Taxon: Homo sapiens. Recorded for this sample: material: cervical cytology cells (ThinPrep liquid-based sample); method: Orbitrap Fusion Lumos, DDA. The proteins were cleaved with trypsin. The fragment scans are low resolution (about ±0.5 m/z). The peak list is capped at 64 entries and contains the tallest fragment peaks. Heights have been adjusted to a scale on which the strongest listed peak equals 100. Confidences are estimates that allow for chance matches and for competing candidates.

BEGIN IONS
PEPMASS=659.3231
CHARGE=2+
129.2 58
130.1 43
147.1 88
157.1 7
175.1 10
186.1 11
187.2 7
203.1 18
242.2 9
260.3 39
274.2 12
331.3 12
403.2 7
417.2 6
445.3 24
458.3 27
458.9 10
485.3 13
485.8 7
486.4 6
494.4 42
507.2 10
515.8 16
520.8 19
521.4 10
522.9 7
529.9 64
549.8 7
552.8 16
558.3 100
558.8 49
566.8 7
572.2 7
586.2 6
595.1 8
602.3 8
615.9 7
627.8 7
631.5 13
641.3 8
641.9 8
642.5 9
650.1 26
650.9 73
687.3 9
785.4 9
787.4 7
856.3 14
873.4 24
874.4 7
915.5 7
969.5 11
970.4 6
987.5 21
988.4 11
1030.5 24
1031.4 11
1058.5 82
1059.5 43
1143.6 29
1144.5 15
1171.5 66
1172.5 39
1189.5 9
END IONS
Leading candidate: SDAEQRGENALK
ID confidence: 99%
Mods: none | Calculated mass: 1316.6321 Da | Matched intensity: 67% | Protein's organism: Homo sapiens | Measured neutral mass: 1316.632 Da | Peptide ends: one end was not made by the enzyme
Peaks accounted for:
* 129.2 = y1-H2O+
* 147.1 = y1+
* 175.1 = a2+
* 203.1 = b2+
* 242.2 = y2-H2O+
* 260.3 = y2+
* 274.2 = b3+
* 331.3 = y3+
* 403.2 = b4+
* 445.3 = y4+
* 458.3 = y8++
* 494.4 = b9++
* 522.9 = y9++
* 529.9 = b10++
* 558.3 = y10++
* 615.9 = y11++
* 631.5 = y6+
* 687.3 = b6+
* 787.4 = y7+
* 856.3 = b8-NH3+
* 873.4 = b8+
* 874.4 = b8+ iso1
* 915.5 = y8+
* 969.5 = b9-H2O+
* 987.5 = b9+
* 988.4 = b9+ iso1
* 1030.5 = a10+
* 1058.5 = b10+
* 1059.5 = b10+ iso1
* 1143.6 = a11+
* 1171.5 = b11+
* 1172.5 = b11+ iso1